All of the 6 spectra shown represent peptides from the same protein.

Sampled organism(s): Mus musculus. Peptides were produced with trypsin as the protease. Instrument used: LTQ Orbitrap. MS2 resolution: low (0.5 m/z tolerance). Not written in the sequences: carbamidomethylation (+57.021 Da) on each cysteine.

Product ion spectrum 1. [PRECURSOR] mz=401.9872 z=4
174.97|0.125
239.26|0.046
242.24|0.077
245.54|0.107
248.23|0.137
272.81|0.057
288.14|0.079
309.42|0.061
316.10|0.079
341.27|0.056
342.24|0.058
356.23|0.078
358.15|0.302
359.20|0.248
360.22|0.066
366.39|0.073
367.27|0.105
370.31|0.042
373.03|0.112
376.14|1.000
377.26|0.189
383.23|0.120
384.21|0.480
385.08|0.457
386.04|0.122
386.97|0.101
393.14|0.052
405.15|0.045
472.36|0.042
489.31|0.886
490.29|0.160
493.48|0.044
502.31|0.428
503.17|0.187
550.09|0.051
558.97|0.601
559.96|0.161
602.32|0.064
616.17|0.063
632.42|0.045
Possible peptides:
#1 KIKVEFEELLQTK, probability 0.99
Assigned peaks: 376.14 (y3), 489.31 (y4), 558.97 (b9²⁺), 502.31 (b8²⁺), 377.26 (y3 isotope), 490.29 (y4 isotope), 248.23 (y2), 373.03 (b9³⁺ or b6²⁺), 242.24 (b2), 366.39 (y6²⁺), 602.32 (y5), 342.24 (a3), 370.31 (b3), 472.36 (y4-NH3)

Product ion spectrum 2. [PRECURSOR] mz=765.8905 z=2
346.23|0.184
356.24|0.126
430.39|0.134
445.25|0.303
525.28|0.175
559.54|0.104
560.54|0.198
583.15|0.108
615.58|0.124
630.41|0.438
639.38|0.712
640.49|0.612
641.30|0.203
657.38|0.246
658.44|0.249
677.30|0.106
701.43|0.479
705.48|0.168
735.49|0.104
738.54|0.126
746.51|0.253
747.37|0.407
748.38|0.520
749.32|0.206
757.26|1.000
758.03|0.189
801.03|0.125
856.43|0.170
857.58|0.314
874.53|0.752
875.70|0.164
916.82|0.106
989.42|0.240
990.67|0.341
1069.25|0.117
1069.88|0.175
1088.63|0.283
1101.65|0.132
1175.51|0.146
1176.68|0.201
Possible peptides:
#1 QVKSVDQGEDVAAGK, probability 0.99
Assigned peaks: 757.26 (p-H2O²⁺), 874.53 (y9), 639.38 (b6-H2O), 445.25 (y5), 1088.63 (y11), 746.51 (y8), 657.38 (b6), 989.42 (y10), 560.54 (y6), 346.23 (y4), 525.28 (b5-NH3), 856.43 (y9-H2O), 875.70 (y9 isotope), 1175.51 (y12), 356.24 (b3)

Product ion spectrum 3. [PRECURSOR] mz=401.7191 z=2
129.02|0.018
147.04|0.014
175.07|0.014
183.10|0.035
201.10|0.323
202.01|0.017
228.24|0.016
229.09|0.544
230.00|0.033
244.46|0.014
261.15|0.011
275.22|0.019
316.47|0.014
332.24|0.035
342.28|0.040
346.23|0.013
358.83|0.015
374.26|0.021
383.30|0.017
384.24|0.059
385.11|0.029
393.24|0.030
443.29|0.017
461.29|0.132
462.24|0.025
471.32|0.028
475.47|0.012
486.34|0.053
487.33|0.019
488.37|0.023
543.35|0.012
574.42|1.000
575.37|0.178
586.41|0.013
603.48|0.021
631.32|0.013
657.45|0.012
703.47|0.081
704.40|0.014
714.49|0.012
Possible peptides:
#1 VEIEANK, probability 0.99
Assigned peaks: 574.42 (y5), 229.09 (b2), 201.10 (a2), 575.37 (y5 isotope), 461.29 (y4), 703.47 (y6), 342.28 (b3), 332.24 (y3), 471.32 (b4), 462.24 (y4 isotope), 704.40 (y6 isotope)

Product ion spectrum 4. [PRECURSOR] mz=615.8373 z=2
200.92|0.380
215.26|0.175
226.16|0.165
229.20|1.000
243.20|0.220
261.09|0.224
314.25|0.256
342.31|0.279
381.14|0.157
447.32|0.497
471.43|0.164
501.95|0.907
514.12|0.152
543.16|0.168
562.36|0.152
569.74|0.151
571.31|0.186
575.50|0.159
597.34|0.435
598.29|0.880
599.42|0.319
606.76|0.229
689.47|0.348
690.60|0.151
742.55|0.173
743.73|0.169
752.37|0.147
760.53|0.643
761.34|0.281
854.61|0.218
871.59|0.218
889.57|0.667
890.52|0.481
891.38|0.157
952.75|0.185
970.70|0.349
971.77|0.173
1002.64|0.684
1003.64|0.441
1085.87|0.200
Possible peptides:
#1 VEIEANKSVNK, probability 0.99
Assigned peaks: 229.20 (b2), 501.95 (y9²⁺), 1002.64 (y9), 889.57 (y8), 760.53 (y7), 447.32 (y4), 890.52 (y8 isotope), 1003.64 (y9 isotope), 970.70 (b9), 689.47 (y6), 761.34 (y7 isotope), 342.31 (b3), 314.25 (a3), 606.76 (p-H2O²⁺), 261.09 (y2), 243.20 (y2-H2O), 871.59 (b8), 742.55 (y7-H2O), 971.77 (b9 isotope), 471.43 (b4), 575.50 (y5), 381.14 (y7²⁺), 690.60 (y6 isotope)

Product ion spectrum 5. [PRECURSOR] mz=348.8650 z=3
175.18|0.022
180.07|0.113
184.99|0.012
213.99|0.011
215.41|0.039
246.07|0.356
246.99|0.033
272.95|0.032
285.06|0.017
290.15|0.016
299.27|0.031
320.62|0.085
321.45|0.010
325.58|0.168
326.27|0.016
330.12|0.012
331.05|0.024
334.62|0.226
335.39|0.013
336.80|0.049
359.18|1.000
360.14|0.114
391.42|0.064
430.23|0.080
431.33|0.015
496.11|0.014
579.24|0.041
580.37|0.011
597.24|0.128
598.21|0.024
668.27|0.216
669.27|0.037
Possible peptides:
#1 ELRDTALAR, probability 0.90
Assigned peaks: 359.18 (y3), 246.07 (y2), 334.62 (b6-H2O²⁺), 668.27 (b6-H2O), 597.24 (b5-H2O), 360.14 (y3 isotope), 180.07 (y3²⁺), 430.23 (y4), 299.27 (b5-H2O²⁺), 175.18 (y1), 431.33 (y4 isotope)

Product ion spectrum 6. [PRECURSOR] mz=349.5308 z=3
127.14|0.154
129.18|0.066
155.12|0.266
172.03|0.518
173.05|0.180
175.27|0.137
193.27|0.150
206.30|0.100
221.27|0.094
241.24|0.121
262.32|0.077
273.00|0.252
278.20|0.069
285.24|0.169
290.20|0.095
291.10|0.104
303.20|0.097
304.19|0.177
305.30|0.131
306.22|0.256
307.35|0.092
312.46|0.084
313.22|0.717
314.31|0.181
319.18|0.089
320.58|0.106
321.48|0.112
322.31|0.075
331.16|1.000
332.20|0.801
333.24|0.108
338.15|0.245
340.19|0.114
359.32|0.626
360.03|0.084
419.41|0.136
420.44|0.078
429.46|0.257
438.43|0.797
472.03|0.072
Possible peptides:
#1 GNSAGIKLMR, probability 0.98
Assigned peaks: 331.16 (y5²⁺), 438.43 (y8²⁺), 313.22 (b4-NH3), 359.32 (y6²⁺), 172.03 (b2), 155.12 (b2-NH3), 306.22 (y2), 175.27 (y1), 419.41 (y3)

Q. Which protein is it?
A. PDZ domain-containing protein 8 (Pdzd8, B9EJ80).

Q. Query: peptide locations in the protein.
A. ELRDTALAR (107-115), KIKVEFEELLQTK (121-133), QVKSVDQGEDVAAGK (628-642), VEIEANK (913-919), VEIEANKSVNK (913-923), GNSAGIKLMR (987-996).

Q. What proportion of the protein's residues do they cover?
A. 58 of its 1147 residues (5%).